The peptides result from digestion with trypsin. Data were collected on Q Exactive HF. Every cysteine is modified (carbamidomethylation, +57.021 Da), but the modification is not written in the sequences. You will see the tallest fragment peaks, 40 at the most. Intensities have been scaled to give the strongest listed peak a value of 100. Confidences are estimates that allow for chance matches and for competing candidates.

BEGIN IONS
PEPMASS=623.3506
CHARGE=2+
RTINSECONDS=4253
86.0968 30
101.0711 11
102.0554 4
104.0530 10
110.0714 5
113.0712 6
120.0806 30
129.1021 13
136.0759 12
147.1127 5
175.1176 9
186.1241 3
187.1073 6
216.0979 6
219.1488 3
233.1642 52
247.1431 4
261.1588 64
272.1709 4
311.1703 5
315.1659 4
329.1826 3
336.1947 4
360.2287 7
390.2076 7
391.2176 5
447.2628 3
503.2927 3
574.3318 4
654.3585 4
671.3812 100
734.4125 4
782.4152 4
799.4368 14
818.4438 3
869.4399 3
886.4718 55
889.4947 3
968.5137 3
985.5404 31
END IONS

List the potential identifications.
1. LFVSQPALSQR | confident, 99%

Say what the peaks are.
86.0968 is L/I immonium, 101.0711 is Q immonium, 120.0806 is F immonium, 175.1176 is y1, 187.1073 is internal VS, 216.0979 is internal SQ, 219.1488 is internal FV-CO, 233.1642 is a2, 247.1431 is internal FV, 261.1588 is b2, 311.1703 is internal LSQ-H2O, 315.1659 is internal VSQ, 329.1826 is internal LSQ, 336.1947 is y6 2+, 360.2287 is b3, 390.2076 is y3, 391.2176 is y7-H2O 2+, 447.2628 is b4, 503.2927 is y4, 574.3318 is y5, 654.3585 is b6-H2O, 671.3812 is y6, 782.4152 is y7-NH3, 799.4368 is y7, 869.4399 is y8-NH3, 886.4718 is y8, 968.5137 is y9-NH3, 985.5404 is y9

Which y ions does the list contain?
y1, y3, y4, y5, y6, y7, y8 and y9.

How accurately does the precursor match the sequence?
Expected m/z 623.3511; deviation -0.9 ppm.

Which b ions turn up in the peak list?
b2, b3 and b4.